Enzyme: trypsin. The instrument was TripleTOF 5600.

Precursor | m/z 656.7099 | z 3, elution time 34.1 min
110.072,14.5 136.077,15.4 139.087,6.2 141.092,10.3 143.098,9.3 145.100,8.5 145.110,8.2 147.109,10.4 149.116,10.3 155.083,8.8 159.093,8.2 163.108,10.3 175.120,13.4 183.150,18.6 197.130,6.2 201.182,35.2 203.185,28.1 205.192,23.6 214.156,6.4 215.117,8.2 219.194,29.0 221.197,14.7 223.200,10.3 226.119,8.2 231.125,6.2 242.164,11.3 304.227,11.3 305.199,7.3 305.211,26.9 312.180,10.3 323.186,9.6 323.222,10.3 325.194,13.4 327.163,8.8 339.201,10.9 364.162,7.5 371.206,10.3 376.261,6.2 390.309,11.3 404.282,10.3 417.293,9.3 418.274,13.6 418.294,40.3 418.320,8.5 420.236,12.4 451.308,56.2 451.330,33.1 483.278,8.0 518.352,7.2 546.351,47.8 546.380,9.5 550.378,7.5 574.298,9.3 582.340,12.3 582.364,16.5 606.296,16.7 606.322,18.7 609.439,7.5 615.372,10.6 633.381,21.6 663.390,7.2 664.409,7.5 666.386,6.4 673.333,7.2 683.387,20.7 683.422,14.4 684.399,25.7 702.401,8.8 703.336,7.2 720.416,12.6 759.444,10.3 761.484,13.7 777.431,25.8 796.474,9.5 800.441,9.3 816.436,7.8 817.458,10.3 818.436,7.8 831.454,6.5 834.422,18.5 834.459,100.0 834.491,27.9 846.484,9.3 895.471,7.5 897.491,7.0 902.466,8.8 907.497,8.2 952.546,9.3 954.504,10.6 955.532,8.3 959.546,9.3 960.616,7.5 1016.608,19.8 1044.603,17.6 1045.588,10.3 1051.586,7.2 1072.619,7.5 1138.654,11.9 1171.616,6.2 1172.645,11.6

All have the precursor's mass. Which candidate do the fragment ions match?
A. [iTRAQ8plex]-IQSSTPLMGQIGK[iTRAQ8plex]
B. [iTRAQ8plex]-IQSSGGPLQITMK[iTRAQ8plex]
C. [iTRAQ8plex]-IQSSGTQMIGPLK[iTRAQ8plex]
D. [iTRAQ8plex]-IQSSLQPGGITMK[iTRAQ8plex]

B - [iTRAQ8plex]-IQSSGGPLQITMK[iTRAQ8plex]. b and y ions matched: 4 for A, 9 for B, 5 for C and 6 for D.

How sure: very strong
Fragment assignments:
intact tag: 305.211
internal-PLQ: 339.201
b1: 418.294
y1: 451.308
a2: 518.352
b2: 546.351
y2: 582.364
b3-H2O: 615.372
b3: 633.381
y3-NH3: 666.386
b4-H2O: 702.401
b4: 720.416
b5: 777.431
y4: 796.474
b6-H2O: 816.436
b6: 834.459
b8: 1044.603
b9: 1172.645